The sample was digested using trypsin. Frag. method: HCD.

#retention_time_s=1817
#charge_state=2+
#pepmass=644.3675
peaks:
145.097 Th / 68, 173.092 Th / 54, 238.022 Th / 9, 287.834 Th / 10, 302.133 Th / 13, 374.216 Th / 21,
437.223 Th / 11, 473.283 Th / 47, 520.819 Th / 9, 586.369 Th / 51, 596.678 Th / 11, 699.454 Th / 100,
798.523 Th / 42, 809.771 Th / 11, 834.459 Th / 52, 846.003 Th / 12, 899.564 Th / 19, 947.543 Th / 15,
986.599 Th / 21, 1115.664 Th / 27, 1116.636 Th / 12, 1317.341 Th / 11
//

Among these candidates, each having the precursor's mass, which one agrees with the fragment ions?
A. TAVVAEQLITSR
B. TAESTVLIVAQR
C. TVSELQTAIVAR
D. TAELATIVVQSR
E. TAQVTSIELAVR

Candidate B.

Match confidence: 0.99
Explained peaks:
ion	m/z
a2	145.097
b2	173.092
b3	302.133
y3	374.216
y4	473.283
y5	586.369
y6	699.454
y7	798.523
y8	899.564
y9	986.599